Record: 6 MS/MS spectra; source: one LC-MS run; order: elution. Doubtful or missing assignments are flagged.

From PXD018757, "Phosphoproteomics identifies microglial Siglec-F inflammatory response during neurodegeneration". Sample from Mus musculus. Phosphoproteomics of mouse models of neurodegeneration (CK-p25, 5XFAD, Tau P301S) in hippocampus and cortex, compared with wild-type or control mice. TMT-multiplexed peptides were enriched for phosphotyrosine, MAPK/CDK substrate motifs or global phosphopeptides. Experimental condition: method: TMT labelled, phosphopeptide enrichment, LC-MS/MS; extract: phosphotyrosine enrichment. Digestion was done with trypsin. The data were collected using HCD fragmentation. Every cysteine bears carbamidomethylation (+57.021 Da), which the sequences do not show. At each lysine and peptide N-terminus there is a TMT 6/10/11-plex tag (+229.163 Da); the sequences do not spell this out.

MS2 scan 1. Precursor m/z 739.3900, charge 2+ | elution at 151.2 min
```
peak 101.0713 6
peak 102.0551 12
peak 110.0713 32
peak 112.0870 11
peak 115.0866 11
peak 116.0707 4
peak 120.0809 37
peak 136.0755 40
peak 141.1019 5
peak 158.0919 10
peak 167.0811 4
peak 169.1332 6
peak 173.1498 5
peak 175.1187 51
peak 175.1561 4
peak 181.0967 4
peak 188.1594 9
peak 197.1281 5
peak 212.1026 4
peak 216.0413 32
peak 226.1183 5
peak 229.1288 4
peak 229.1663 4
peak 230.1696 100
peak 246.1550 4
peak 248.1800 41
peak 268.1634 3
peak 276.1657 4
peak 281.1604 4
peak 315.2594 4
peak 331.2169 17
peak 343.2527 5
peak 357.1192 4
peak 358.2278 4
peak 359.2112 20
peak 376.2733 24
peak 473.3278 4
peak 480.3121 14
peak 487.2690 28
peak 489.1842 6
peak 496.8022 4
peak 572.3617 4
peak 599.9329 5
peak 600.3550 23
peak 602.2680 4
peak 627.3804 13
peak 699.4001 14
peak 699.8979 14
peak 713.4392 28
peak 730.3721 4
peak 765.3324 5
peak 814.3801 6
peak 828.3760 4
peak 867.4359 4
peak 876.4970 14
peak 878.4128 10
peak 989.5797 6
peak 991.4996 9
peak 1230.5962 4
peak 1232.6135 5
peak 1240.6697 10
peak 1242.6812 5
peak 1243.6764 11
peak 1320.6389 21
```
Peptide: EQLLYLY[Phospho]AR (99%)
Formula: C63[13C]4H106N14[15N]O20P
Mass error: +5.0 ppm
Explained intensity: 55%
Bond coverage: 8 of 8
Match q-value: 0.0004
Protein: Acyl-CoA-binding domain-containing protein 6 (Acbd6, Q9D061)
Species: Mus musculus
Assignments: intact tag (230.1696), y1 (175.1187), immonium Y (136.0755), immonium Y(ph) (216.0413), b2 (487.2690), b4 (713.4392), b3 (600.3550), b1 (359.2112), a1 (331.2169), b5 (876.4970), immonium E (102.0551), immonium R-17 (112.0870), y6 (878.4128), y1-17 (158.0919), y7 (991.4996), immonium Q (101.0713), b6 (989.5797), y3 (489.1842), b7 (1232.6135), y5 (765.3324), y2 (246.1550), y4 (602.2680), a3 (572.3617), precursor-18(2+) (730.3721), y2-17 (229.1288)

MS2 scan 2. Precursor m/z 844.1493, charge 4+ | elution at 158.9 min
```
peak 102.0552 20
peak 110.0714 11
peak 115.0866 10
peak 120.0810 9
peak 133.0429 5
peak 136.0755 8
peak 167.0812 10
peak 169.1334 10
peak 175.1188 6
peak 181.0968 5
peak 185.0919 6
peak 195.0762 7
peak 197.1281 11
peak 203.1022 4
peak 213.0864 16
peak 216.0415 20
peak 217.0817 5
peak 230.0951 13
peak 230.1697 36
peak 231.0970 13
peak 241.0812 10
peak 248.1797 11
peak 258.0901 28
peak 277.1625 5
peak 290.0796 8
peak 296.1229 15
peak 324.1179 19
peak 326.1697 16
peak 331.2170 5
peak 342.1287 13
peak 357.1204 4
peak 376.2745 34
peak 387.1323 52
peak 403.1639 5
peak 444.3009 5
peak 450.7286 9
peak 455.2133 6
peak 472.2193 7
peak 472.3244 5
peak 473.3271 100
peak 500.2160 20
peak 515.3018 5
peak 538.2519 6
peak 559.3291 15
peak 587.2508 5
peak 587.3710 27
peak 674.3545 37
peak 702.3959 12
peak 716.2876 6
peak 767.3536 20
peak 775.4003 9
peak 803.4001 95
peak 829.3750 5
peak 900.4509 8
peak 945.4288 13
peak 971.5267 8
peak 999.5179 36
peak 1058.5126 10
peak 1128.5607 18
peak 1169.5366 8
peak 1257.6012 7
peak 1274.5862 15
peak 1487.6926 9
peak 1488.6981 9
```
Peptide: TIDDEPVEETEIPCEISELY[Phospho]DNPK (99%)
Formula: C137[13C]8H228N29[15N]2O56PS
Mass error: +2.0 ppm
Explained intensity: 84%
Bond coverage: 17 of 23
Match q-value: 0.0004
Protein: Opalin (Opalin, Q7M750)
Species: Mus musculus
Assignments: y2 (473.3271), b5 (803.4001), internal-PCE (387.1323), b4 (674.3545), intact tag (230.1697), b7 (999.5179), y1 (376.2745), internal-PC (258.0901), y3 (587.3710), internal-EIPC (500.2160), immonium Y(ph) (216.0415), immonium E (102.0552), internal-DEP-18 (324.1179), b8 (1128.5607), internal-ET-18 (213.0864), internal-EPV (326.1697), y8 (1274.5862), b3 (559.3291), y5 (945.4288), internal-ET (231.0970), internal-DEP (342.1287), internal-PC-28 (230.0951), y4 (702.3959), internal-PV (197.1281), internal-PV-28 (169.1334), y6 (1058.5126), b11 13C (1488.6981), a5 (775.4003), b11 (1487.6926), immonium Y (136.0755), a7 (971.5267), internal-CE (290.0796), b6 (900.4509), y7-18 (1169.5366), b9 (1257.6012), internal-EPVE (455.2133), internal-PCEISE (716.2876), b1 (331.2170), internal-CEI (403.1639), internal-PCEIS (587.2508), internal-SE (217.0817), b2 (444.3009), immonium C(cam) (133.0429), internal-LY[Phospho] (357.1204), internal-ET-28 (203.1022)

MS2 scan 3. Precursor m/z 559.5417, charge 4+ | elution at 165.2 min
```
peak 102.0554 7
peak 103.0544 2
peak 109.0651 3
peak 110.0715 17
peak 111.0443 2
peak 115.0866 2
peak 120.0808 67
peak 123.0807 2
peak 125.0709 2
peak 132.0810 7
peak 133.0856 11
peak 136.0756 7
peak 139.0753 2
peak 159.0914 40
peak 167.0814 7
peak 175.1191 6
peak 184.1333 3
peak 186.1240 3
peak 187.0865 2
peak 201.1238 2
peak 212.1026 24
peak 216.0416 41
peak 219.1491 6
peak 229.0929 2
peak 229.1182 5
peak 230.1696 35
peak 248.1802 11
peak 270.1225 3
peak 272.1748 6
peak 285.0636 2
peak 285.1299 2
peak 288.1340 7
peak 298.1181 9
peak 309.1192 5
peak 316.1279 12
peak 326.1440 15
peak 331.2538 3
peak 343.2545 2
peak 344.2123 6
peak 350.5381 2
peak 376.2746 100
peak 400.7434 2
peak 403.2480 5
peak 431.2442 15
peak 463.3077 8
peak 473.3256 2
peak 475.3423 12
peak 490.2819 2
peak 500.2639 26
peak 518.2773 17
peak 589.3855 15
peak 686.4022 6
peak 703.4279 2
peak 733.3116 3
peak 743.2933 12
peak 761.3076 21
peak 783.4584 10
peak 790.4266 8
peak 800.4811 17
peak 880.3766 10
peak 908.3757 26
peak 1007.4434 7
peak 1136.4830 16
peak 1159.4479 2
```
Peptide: NSSY[Phospho]FVEWIPNNVK (99%)
Formula: C95[13C]8H154N21[15N]2O30P
Mass error: +8.9 ppm
Explained intensity: 82%
Bond coverage: 12 of 13
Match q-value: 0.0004
Assignments: y1 (376.2746), immonium F (120.0808), immonium Y(ph) (216.0416), immonium W (159.0914), intact tag (230.1696), b3-18 (500.2639), b5 (908.3757), internal-PN (212.1026), b4 (761.3076), y5 (800.4811), b3 (518.2773), b7 (1136.4830), internal-PNN (326.1440), y3 (589.3855), b2 (431.2442), y2 (475.3423), b4-18 (743.2933), internal-EW (316.1279), a5 (880.3766), y5-17 (783.4584), internal-EW-18 (298.1181), b6 (1007.4434), internal-EW-28 (288.1340), immonium Y (136.0756), immonium E (102.0554), y4-17 (686.4022), b1 (344.2123), internal-VE (229.1182), a2 (403.2480), a4 (733.3116), y5(2+) (400.7434), internal-VE-28 (201.1238), y4 (703.4279), a3 (490.2819), internal-NN (229.0929)

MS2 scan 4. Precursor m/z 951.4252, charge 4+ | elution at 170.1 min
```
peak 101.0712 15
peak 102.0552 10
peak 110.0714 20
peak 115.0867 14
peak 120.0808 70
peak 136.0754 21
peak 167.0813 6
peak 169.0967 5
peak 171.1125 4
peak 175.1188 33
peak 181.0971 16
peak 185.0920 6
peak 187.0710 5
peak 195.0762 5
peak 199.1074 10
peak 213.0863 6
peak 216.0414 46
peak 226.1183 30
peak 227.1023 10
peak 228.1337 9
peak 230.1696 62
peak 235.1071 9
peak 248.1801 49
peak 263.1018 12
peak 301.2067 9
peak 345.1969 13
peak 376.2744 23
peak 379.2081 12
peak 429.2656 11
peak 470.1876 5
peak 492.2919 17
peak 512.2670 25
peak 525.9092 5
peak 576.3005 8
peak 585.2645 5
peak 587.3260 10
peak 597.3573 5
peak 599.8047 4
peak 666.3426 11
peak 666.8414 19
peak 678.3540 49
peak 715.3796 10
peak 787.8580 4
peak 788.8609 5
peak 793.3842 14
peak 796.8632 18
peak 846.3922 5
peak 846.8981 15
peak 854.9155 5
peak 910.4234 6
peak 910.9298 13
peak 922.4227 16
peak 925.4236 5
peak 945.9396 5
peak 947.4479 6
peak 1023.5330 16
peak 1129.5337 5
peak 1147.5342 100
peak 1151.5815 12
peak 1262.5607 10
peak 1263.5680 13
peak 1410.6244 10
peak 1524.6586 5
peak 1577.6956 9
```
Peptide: DIEQMPQQPT[Phospho]Y[Phospho]VQALFDFDPQEDGELGFR (90%)
Formula: C160[13C]4H243N38[15N]O59P2S
Mass error: +5.3 ppm
Explained intensity: 53%
Bond coverage: 12 of 28
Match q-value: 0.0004
Protein: Growth factor receptor-bound protein 2 (Grb2, Q60631)
Species: Mus musculus
Assignments: y10 (1147.5342), immonium F (120.0808), intact tag (230.1696), y6 (678.3540), immonium Y(ph) (216.0414), y1 (175.1188), immonium Y (136.0754), y4 (492.2919), y8 (922.4227), immonium Q (101.0712), y7 (793.3842), b1 (345.1969), y11 13C (1263.5680), y3 (379.2081), b4 (715.3796), immonium E (102.0552), b3 (587.3260), y11 (1262.5607), y13 (1524.6586), internal-DPQE (470.1876), y10-18 (1129.5337)

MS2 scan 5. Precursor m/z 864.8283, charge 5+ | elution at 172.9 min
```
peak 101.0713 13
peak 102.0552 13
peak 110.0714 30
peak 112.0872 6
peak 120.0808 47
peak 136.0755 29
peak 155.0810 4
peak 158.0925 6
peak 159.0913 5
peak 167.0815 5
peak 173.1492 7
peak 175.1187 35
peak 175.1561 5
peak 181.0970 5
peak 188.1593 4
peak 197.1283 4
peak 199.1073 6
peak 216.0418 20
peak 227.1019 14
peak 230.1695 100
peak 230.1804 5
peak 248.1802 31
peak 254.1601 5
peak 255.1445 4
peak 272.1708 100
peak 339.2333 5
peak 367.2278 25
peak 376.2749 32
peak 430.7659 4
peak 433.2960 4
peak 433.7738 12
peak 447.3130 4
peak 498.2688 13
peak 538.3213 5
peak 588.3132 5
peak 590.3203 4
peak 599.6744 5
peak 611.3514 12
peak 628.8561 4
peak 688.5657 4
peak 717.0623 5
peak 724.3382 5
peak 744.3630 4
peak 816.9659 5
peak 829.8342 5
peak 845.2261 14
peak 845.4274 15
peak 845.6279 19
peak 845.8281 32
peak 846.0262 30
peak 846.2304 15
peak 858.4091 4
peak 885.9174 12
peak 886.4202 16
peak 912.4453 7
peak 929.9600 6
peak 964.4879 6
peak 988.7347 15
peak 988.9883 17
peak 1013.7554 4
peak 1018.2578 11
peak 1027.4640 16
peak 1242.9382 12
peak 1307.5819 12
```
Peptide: HMLGEDDYTRPPEPVY[Phospho]STVNKLCDKPAS[Phospho]PR (55%) / HMLGEDDYTRPPEPVYS[Phospho]TVNKLCDKPAS[Phospho]PR (10%) / HMLGEDDYTRPPEPVYST[Phospho]VNKLCDKPAS[Phospho]PR (10%) / HMLGEDDYTRPPEPVY[Phospho]S[Phospho]TVNKLCDKPASPR (5%)
Protein: Disks large homolog 2 (Dlg2, Q91XM9)
Species: Mus musculus
Assignments for the first candidate: intact tag (230.1695), y2 (272.1708), y1 (175.1187), precursor-98(5+) 13C3 (845.8281), immonium H (110.0714), immonium Y (136.0755), b1 (367.2278), immonium Y(ph) (216.0418), precursor-98(5+) 13C2 (845.6279), b7 (1027.4640), b13(2+) 13C (886.4202), precursor-98(5+) 13C (845.4274), precursor-98(5+) (845.2261), b2 (498.2688), immonium E (102.0552), b13(2+) (885.9174), y6-98(2+) (433.7738), b3 (611.3514), b6 (912.4453), y1-17 (158.0925), immonium R-17 (112.0872), a1 (339.2333), b10(2+) (724.3382), y2-18 (254.1601), y2-17 (255.1445)

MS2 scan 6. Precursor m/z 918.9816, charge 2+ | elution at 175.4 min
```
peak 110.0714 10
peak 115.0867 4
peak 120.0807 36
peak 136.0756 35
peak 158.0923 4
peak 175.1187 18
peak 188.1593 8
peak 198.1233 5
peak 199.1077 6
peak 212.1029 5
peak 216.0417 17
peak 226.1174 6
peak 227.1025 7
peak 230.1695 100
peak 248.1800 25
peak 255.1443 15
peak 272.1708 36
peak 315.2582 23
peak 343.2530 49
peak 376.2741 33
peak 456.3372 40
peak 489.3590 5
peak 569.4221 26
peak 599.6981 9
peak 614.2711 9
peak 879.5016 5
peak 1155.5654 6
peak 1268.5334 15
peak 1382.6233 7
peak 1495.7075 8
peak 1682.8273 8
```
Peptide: LLIYSFAGEY[Phospho]VPR (90%) / LLIY[Phospho]SFAGEYVPR (10%)
Formula: C82[13C]4H131N17[15N]O24P
Mass error: +3.3 ppm
Explained intensity: 73%
Bond coverage: 6 of 12
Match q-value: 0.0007
Protein: Tyrosine-protein phosphatase non-receptor type substrate 1 (Sirpa, P97797)
Species: Mus musculus
Assignments for the first candidate: intact tag (230.1695), b1 (343.2530), b2 (456.3372), y2 (272.1708), immonium F (120.0807), immonium Y (136.0756), b3 (569.4221), a1 (315.2582), y1 (175.1187), immonium Y(ph) (216.0417), y2-17 (255.1443), y10 (1268.5334), y4 (614.2711), y1-17 (158.0923)